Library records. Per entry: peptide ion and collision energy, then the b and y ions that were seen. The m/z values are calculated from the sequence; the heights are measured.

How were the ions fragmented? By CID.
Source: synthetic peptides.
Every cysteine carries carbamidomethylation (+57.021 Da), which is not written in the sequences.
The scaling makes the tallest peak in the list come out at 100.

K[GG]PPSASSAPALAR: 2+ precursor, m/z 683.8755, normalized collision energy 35
246.156 [1%] = y2
340.198 [30%] = b2
341.680 [3%] = b6(2+)
359.240 [1%] = y3
437.251 [2%] = b3
514.280 [14%] = y11(2+)
524.283 [6%] = b4
527.330 [18%] = y5
562.807 [82%] = y12(2+)
595.320 [11%] = b5
596.820 [3%] = b12(2+)
598.367 [7%] = y6
769.384 [2%] = b7
772.431 [20%] = y8
840.421 [8%] = b8
843.468 [18%] = y9
930.500 [7%] = y10
1027.553 [100%] = y11
1121.595 [3%] = b11
1124.606 [9%] = y12
1192.632 [2%] = b12

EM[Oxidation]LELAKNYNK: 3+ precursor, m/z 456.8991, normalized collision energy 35
147.113 [6%] = y1
261.156 [20%] = y2
277.085 [4%] = b2
333.682 [76%] = y5(2+)
369.201 [94%] = y6(2+)
390.169 [3%] = b3
416.218 [6%] = b7(2+)
424.219 [62%] = y3
425.743 [100%] = y7(2+)
473.239 [8%] = b8(2+)
490.264 [37%] = y8(2+)
519.212 [7%] = b4
538.262 [10%] = y4
546.806 [45%] = y9(2+)
554.771 [13%] = b9(2+)
611.792 [7%] = b10(2+)
620.324 [12%] = y10(2+)
632.296 [12%] = b5
666.357 [11%] = y5
703.333 [8%] = b6
737.394 [5%] = y6
850.478 [1%] = y7

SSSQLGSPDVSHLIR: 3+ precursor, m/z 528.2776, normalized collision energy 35
175.071 [4%] = b2
362.727 [4%] = y6(2+)
390.162 [5%] = b4
401.287 [1%] = y3
468.767 [32%] = y8(2+)
503.246 [28%] = b5
512.283 [21%] = y9(2+)
540.793 [100%] = y10(2+)
560.267 [3%] = b6
597.336 [42%] = y11(2+)
625.378 [3%] = y5
661.365 [18%] = y12(2+)
704.881 [41%] = y13(2+)

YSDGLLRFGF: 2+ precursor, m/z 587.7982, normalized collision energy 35
166.086 [3%] = y1
223.108 [20%] = y2
251.103 [14%] = b2
366.130 [9%] = b3
370.176 [20%] = y3
376.726 [2%] = y6(2+)
403.214 [1%] = b7(2+)
405.237 [2%] = y7(2+)
423.151 [7%] = b4
462.751 [7%] = y8(2+)
476.748 [2%] = b8(2+)
505.259 [34%] = b9(2+)
506.267 [18%] = y9(2+)
526.277 [62%] = y4
536.235 [29%] = b5
639.361 [100%] = y5
649.319 [15%] = b6
752.445 [12%] = y6
805.420 [49%] = b7
809.467 [30%] = y7
924.494 [50%] = y8
952.489 [17%] = b8
1009.510 [23%] = b9
1011.526 [11%] = y9

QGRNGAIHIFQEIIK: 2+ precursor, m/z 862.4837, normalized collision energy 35
260.197 [6%] = y2
342.188 [1%] = b3
373.281 [23%] = y3
417.720 [1%] = b8(2+)
456.231 [2%] = b4
474.262 [1%] = b9(2+)
502.324 [6%] = y4
514.300 [1%] = y8(2+)
584.290 [2%] = b6
634.872 [2%] = y11(2+)
676.347 [13%] = b12(2+)
691.893 [1%] = y12(2+)
697.374 [3%] = b7
732.889 [8%] = b13(2+)
769.944 [4%] = y13(2+)
777.451 [100%] = y6
789.431 [2%] = b14(2+)
798.454 [17%] = y14(2+)
834.433 [17%] = b8
890.535 [21%] = y7
947.517 [21%] = b9
1094.585 [2%] = b10
1222.644 [2%] = b11
1268.736 [3%] = y11
1351.687 [16%] = b12
1464.771 [13%] = b13
1577.855 [9%] = b14

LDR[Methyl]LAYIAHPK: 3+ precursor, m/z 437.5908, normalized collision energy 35
147.113 [1%] = y1
191.116 [1%] = y3(2+)
226.634 [12%] = y4(2+)
229.118 [3%] = b2
244.166 [30%] = y2
256.663 [1%] = b4(2+)
283.176 [22%] = y5(2+)
292.182 [8%] = b5(2+)
364.708 [48%] = y6(2+)
373.713 [20%] = b6(2+)
381.224 [16%] = y3
399.235 [8%] = b3
400.227 [7%] = y7(2+)
430.255 [8%] = b7(2+)
452.262 [100%] = y4
456.769 [1%] = y8(2+)
465.774 [2%] = b8(2+)
512.319 [7%] = b4
534.303 [38%] = b9(2+)
541.827 [14%] = y9(2+)
565.346 [62%] = y5
582.830 [2%] = b10(2+)
583.356 [43%] = b5
599.341 [25%] = y10(2+)
728.409 [26%] = y6
746.420 [52%] = b6
799.446 [1%] = y7
859.504 [2%] = b7
930.541 [4%] = b8

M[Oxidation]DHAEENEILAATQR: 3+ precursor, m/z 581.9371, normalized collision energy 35
263.070 [1%] = b2
273.653 [1%] = y5(2+)
300.608 [1%] = b5(2+)
303.178 [14%] = y2
330.195 [16%] = y6(2+)
386.737 [4%] = y7(2+)
400.129 [2%] = b3
404.225 [36%] = y3
422.151 [1%] = b7(2+)
451.259 [6%] = y8(2+)
471.166 [2%] = b4
475.262 [54%] = y4
486.672 [27%] = b8(2+)
508.280 [6%] = y9(2+)
543.214 [95%] = b9(2+)
546.299 [79%] = y5
572.801 [48%] = y10(2+)
600.208 [93%] = b5
635.274 [100%] = b11(2+)
637.323 [4%] = y11(2+)
659.383 [58%] = y6
670.793 [48%] = b12(2+)
672.841 [1%] = y12(2+)
721.317 [25%] = b13(2+)
729.251 [2%] = b6
741.371 [4%] = y13(2+)
772.468 [13%] = y7
785.346 [9%] = b14(2+)
843.294 [4%] = b7
901.510 [2%] = y8
972.336 [27%] = b8
1015.553 [2%] = y9
1085.420 [13%] = b9

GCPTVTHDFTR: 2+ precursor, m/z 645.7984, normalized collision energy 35
218.059 [2%] = b2
416.160 [1%] = b4
423.235 [4%] = y3
438.222 [1%] = y7(2+)
515.228 [3%] = b5
537.272 [100%] = y9(2+)
616.276 [2%] = b6
617.288 [2%] = y10(2+)
675.321 [7%] = y5
753.335 [1%] = b7
776.369 [20%] = y6
868.362 [3%] = b8
875.437 [6%] = y7
976.485 [2%] = y8
1073.537 [21%] = y9